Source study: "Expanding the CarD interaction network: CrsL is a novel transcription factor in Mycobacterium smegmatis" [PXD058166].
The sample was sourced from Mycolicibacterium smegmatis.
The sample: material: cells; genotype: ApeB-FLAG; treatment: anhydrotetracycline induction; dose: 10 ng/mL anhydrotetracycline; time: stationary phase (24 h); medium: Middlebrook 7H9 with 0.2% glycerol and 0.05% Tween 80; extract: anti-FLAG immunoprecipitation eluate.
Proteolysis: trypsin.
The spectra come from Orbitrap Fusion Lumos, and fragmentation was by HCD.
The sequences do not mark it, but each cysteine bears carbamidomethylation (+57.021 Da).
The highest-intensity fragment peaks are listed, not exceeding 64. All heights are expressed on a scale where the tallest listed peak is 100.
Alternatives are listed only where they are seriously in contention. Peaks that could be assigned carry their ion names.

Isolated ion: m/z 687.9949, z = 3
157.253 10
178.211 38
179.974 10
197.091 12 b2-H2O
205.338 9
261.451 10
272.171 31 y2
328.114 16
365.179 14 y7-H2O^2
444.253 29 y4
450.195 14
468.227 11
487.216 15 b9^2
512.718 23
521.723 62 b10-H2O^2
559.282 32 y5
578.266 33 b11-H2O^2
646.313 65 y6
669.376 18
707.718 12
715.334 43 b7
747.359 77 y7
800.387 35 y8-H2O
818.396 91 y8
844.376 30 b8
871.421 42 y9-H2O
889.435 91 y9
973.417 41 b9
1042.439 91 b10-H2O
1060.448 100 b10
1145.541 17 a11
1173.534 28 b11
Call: [Acetyl]-TASDRAAEESIAATSDATPR (99%)
Modifications: acetylation on the N-terminus
Calculated monoisotopic mass: 2060.9611 Da
Error: +0.9 ppm
Intensity explained: 85%
Backbone bonds with an ion: 11 of 19
Observed mass: 2060.963 Da